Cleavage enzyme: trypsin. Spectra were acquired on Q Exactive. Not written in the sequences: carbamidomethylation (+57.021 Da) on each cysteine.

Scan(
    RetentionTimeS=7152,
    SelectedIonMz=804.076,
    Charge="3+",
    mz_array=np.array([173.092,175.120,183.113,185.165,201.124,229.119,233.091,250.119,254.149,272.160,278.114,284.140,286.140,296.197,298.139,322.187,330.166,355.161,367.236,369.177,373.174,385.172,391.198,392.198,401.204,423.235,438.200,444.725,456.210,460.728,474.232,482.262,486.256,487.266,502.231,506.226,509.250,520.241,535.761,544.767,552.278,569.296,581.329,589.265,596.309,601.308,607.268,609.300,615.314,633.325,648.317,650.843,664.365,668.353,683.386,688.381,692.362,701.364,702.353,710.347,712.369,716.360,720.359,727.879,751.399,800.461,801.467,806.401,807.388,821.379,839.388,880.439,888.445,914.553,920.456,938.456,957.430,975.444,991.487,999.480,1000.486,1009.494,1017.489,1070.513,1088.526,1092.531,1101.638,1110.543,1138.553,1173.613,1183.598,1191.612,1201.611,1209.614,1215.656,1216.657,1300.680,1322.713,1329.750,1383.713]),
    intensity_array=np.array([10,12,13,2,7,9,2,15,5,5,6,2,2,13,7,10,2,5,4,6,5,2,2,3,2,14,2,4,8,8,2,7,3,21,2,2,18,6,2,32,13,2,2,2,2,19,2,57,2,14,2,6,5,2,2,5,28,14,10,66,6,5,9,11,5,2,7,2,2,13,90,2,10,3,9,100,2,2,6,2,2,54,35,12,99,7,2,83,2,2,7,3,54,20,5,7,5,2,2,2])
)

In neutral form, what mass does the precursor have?
The m/z less the proton mass (1.00728), all multiplied by 3, is 2409.206 Da.

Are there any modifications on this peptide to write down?
None to report.

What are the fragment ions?
y1 175.120; y2 322.187; y3 423.235; y4 552.278; y5 609.300; y6 710.347; y7 839.388; y8 938.456; y9 1009.494; y10 1110.543; y11 1209.614; b2 229.119; b3 286.140; b4 373.174; b5 486.256; b6 633.325; b7 720.359; b9 888.445; b10 1017.489; b11 1088.526; b12 1201.611; b13 1300.680; y7-H2O 821.379; y8-H2O 920.456; y8-H2O²⁺ 460.728; y9-H2O 991.487; y10-H2O 1092.531; y11-H2O²⁺ 596.309; y17-H2O²⁺ 880.439; b4-H2O 355.161; b6-H2O 615.314; b10-H2O 999.480; b11-H2O 1070.513; b12-H2O 1183.598; b14-H2O 1383.713; a2 201.124; a7 692.362; a12 1173.613; internal TA 173.092; internal VTA-H2O 254.149; internal VTA 272.160; internal PAE 298.139; internal VET 330.166; internal PAEA 369.177; internal SPAE 385.172; internal TAVE 401.204; internal PAEAL 482.262; internal PAEALV 581.329; b10-H2O isotope 1000.486

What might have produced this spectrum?
IDGSLFSPAEALVTAVETGETFR
Confidence in the match: firm, 99%

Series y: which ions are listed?
y1, y2, y3, y4, y5, y6, y7, y8, y9, y10 and y11.

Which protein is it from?
Methenyltetrahydromethanopterin cyclohydrolase (mch, A0A9W6LQP8, Methylocystis echinoides), residues 288 to 310 (other genes whose proteins hold it: 1).

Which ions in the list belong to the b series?
b2, b3, b4, b5, b6, b7, b9, b10, b11, b12 and b13.